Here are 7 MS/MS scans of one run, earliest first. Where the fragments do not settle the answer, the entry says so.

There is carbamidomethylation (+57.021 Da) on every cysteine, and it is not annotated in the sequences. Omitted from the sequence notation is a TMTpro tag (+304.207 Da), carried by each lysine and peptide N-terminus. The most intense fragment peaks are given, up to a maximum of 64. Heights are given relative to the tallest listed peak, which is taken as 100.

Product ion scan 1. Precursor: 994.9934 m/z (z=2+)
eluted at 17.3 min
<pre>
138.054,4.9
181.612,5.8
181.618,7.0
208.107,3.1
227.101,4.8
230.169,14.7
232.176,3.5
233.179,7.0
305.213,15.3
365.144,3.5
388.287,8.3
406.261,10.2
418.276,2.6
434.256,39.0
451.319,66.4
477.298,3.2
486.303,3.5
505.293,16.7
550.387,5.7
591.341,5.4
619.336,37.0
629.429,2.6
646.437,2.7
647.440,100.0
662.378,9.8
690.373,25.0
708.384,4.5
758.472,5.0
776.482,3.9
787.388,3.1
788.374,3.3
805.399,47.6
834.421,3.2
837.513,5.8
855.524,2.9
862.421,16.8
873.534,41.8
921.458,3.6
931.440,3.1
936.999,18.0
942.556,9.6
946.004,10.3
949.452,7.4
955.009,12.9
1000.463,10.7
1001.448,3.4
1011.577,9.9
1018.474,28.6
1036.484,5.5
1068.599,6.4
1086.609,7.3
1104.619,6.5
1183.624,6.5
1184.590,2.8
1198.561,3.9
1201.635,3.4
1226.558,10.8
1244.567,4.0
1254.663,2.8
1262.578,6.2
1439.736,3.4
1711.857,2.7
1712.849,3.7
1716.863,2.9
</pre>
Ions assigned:
  647.440 y3+
  451.319 y1+
  805.399 b5+
  873.534 y5+
  434.256 b1+
  619.336 b3+
  1018.474 b8-H3PO4+
  690.373 b4+
  862.421 b6+
  505.293 b2+
  305.213 intact tag
  946.004 precursor-H3PO4++
  406.261 a1+
  662.378 a4+
  942.556 y6-H2O+
  1086.609 y8-H3PO4+
  550.387 y2+
  591.341 a3+
  758.472 y4-H2O+
  227.101 int PE
  1244.567 b10-H3PO4+
  776.482 y4+
  1201.635 y9-H3PO4+
  788.374 b5-NH3+
  834.421 a6+
  477.298 a2+
  931.440 b7-H3PO4+
  787.388 b5-H2O+
  855.524 y5-H2O+
  1184.590 y8+
  629.429 y3-H2O+
Top candidate: EANAN[Deamidated]GS[Phospho]SPEPVK [highly likely, 90%]

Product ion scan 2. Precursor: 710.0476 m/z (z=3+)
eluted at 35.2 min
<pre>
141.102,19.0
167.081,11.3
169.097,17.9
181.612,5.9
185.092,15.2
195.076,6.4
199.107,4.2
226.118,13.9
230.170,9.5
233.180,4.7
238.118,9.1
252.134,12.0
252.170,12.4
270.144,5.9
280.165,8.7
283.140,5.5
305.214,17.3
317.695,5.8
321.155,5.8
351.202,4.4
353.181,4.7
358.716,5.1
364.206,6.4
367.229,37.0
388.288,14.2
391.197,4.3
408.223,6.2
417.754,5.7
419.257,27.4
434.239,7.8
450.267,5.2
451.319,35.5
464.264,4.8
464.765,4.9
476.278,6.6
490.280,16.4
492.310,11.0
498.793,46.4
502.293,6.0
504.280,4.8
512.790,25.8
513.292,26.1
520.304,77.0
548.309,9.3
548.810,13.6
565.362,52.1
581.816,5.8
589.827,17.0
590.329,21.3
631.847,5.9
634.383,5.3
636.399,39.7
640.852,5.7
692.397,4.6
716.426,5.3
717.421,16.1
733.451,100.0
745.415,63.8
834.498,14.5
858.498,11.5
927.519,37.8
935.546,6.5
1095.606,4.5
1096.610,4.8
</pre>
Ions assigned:
  733.451 y4+
  520.304 b2+
  745.415 b4+
  565.362 y2+
  636.399 y3+
  927.519 b6-H3PO4+
  367.229 y4++
  451.319 y1+
  419.257 b1+
  141.102 int PA-CO
  169.097 int PA
  305.214 intact tag
  717.421 a4+
  834.498 y5+
  226.118 int PQ
  252.134 int PAT-H2O
  858.498 b5+
  492.310 a2+
  935.546 y6+
  502.293 b2-H2O+
  270.144 int PAT
  417.754 y5++
  283.140 int PAN
  716.426 y4-NH3+
  358.716 y4-NH3++
  1096.610 b8-H3PO4+ isotope
  1095.606 b8-H3PO4+
  199.107 int TP
Top candidate: NTPQLS[Phospho]PATTPANK [almost certain, 99%]

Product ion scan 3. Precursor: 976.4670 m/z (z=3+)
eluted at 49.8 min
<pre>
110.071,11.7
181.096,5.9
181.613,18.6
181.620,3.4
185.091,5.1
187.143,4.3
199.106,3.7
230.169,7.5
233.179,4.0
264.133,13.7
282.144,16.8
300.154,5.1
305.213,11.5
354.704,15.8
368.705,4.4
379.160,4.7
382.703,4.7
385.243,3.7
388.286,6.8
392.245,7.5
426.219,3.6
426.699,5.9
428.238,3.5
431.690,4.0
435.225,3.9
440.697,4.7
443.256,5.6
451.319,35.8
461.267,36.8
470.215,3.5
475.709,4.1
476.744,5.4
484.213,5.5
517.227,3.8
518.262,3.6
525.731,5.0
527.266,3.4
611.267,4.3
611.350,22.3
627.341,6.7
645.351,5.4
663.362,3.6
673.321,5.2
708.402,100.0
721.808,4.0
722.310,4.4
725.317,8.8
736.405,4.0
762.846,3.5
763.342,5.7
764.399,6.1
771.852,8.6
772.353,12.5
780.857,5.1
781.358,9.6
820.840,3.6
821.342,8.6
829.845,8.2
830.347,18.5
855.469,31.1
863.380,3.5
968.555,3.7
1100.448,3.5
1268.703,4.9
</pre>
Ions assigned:
  708.402 y3+
  461.267 b2-H3PO4+
  451.319 y1+
  855.469 y4+
  611.350 y2+
  830.347 b13++ isotope
  282.144 int PTT-H2O
  354.704 y3++
  110.071 immonium H
  305.213 intact tag
  781.358 b13-H3PO4++ isotope
  725.317 b4-H2O+
  821.342 b13-H2O++ isotope
  829.845 b13++
  392.245 b1+
  181.096 int PT-H2O
  484.213 b6++
  645.351 b4-H3PO4+
  780.857 b13-H3PO4++
  185.091 int PS
  300.154 int PTT
  525.731 b7-H2O++
  440.697 b5++
  722.310 b11++ isotope
  721.808 b11++
  431.690 b5-H2O++
  435.225 b6-H3PO4++
  968.555 y5+
  199.106 int PT
  820.840 b13-H2O++
  428.238 y4++
Top candidate: SS[Phospho]PSHSTTSGETDPTTIFPCK via the M+2 peak [highly likely, 95%]

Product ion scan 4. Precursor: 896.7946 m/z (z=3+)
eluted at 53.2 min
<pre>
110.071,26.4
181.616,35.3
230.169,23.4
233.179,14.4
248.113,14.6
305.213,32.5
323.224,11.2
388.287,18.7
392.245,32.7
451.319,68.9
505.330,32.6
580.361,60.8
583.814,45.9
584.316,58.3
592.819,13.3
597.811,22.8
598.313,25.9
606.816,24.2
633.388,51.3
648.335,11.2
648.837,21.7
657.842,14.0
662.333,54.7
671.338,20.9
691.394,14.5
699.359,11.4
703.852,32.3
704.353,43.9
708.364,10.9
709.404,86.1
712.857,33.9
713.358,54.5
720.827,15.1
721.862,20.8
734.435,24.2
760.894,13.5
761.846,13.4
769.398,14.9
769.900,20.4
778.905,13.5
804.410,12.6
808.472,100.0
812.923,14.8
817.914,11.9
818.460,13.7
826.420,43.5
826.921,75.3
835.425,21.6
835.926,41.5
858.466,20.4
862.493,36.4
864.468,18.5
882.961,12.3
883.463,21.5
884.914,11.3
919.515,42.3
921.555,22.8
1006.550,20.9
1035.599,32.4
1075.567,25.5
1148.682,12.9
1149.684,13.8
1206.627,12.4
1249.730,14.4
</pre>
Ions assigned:
  808.472 y4+
  709.404 y3+
  451.319 y1+
  580.361 y2+
  633.388 b3+
  919.515 b6+
  835.926 b13-H3PO4++ isotope
  862.493 b5+
  392.245 b1+
  505.330 b2+
  305.213 intact tag
  1035.599 y6+
  110.071 immonium H
  1075.567 b8-H3PO4+
  606.816 b9-H3PO4++
  734.435 b4+
  921.555 y5+
  835.425 b13-H3PO4++
  671.338 b10-H3PO4++
  1006.550 b7+
  721.862 b11-H3PO4++
  691.394 y3-H2O+
  1249.730 y8+
  1149.684 y7+ isotope
  761.846 b11-H2O++
  1148.682 y7+
Top candidate: SLQTQGSS[Phospho]HETLNIVEEK [highly likely, 95%]

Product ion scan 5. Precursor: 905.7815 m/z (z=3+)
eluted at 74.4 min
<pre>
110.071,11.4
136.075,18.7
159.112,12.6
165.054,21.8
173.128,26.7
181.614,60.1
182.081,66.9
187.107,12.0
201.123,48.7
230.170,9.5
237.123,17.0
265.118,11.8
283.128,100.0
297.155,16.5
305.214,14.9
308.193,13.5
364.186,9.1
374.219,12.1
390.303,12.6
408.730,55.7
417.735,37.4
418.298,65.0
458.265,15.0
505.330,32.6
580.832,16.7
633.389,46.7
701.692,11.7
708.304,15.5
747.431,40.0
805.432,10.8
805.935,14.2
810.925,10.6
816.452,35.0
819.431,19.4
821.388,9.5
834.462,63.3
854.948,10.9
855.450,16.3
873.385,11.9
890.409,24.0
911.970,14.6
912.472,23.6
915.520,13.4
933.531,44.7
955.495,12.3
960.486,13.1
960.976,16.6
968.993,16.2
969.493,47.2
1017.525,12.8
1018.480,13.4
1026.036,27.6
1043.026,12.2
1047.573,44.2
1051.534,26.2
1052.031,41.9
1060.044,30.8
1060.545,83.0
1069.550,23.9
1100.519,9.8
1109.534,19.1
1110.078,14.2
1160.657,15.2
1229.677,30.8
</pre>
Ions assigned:
  283.128 y2+
  182.081 y1+
  418.298 b1+
  834.462 b5+
  201.123 int LS
  633.389 b3+
  933.531 b6+
  1047.573 b7+
  747.431 b4+
  816.452 b5-H2O+
  505.330 b2+
  1229.677 b9-H3PO4+
  173.128 int LS-CO
  912.472 b15-H3PO4++ isotope
  819.431 b13-H3PO4++
  1109.534 b18-NH3++
  136.075 immonium Y
  855.450 b14-H3PO4++ isotope
  968.993 b16-H3PO4++
  1160.657 b8+
  305.214 intact tag
  911.970 b15-H3PO4++
  915.520 b6-H2O+
  390.303 a1+
  159.112 int SV-CO
  187.107 int SV
  265.118 y2-H2O+
  110.071 immonium H
  854.948 b14-H3PO4++
  364.186 y3-H2O+
Top candidate: LSQNSVNLS[Phospho]PSSHANNLSVVTY [more likely than not, 70%]; or LSQNSVNLSPSS[Phospho]HANNLSVVTY [less likely, 15%]; or LSQNSVNLSPS[Phospho]SHANNLSVVTY [less likely, 10%]

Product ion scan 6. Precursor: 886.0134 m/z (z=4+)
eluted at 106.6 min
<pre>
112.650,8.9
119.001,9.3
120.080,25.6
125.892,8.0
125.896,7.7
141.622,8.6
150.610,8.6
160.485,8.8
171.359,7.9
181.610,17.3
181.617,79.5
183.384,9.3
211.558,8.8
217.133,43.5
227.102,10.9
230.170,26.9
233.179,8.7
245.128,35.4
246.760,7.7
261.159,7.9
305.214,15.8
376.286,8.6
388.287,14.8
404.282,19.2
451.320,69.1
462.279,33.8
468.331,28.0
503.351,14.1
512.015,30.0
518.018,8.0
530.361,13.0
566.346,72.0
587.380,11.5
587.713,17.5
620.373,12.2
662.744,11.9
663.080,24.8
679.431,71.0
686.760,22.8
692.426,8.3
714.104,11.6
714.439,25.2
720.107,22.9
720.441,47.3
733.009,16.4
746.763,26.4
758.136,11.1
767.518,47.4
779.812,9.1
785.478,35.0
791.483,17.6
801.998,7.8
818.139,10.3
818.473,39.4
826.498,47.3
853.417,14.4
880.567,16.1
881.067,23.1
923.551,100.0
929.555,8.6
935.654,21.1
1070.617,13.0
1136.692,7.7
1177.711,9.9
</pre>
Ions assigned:
  923.551 y5+
  566.346 y2+
  679.431 y3+
  451.320 y1+
  767.518 b6-H3PO4++
  826.498 y4+
  217.133 int FP-CO
  245.128 int FP
  462.279 y5++
  468.331 b3++
  120.080 immonium F
  881.067 b8-H3PO4++ isotope
  935.654 b3+
  404.282 b1+
  733.009 b5++
  880.567 b8-H3PO4++
  305.214 intact tag
  503.351 b2+
  1070.617 y6+
  530.361 int KP
  227.102 int PE
  376.286 a1+
  929.555 b8++
  261.159 int FL
Top candidate: VVKPKS[Phospho]PEPEATLTFPFLDK via the M+1 peak [almost certain, 99%]

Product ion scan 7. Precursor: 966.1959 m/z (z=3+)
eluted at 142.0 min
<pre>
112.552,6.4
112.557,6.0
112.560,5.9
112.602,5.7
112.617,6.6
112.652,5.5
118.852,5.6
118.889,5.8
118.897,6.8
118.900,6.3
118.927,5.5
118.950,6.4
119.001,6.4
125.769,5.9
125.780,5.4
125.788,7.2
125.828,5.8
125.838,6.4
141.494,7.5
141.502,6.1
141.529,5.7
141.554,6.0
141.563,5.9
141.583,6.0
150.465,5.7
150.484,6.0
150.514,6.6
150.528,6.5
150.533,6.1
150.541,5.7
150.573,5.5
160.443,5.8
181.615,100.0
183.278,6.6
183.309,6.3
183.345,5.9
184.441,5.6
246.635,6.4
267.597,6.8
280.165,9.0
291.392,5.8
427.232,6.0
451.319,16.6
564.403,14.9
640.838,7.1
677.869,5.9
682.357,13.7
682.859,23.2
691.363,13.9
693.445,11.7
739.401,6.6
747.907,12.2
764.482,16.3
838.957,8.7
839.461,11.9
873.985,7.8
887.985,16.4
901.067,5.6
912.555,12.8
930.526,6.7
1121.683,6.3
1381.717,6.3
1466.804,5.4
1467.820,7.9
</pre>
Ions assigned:
  682.859 b9-H2O++ isotope
  451.319 y1+
  764.482 y4+
  564.403 y2+
  691.363 b9++
  682.357 b9-H2O++
  747.907 b10++
  839.461 b12-H3PO4++ isotope
  693.445 y3+
  838.957 b12-H3PO4++
  640.838 b8++
  1381.717 b9+
  1121.683 y7+
Top candidate: RPFSQCLSTIIS[Phospho]PLFAELK via the M+1 peak [highly likely, 90%]

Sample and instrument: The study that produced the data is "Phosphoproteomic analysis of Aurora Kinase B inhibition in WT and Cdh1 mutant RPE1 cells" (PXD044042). Organism(s): Homo sapiens. The study asks how inhibition of Aurora kinase B with barasertib changes protein phosphorylation in wild-type and Cdh1 mutant RPE1 cells. Conditions were multiplexed with TMT16 labelling, and phosphopeptides were enriched and analysed; both runs hold the pooled labelled mix. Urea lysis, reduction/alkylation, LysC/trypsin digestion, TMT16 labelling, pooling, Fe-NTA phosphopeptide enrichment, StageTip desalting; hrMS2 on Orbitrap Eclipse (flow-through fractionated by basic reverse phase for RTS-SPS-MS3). Sample details: strain: RPE1; material: cells; tmt mix: wild type and Cdh1 mutant, barasertib and untreated. Digestion: trypsin. The instrument was Orbitrap Eclipse, and the fragmentation method was HCD.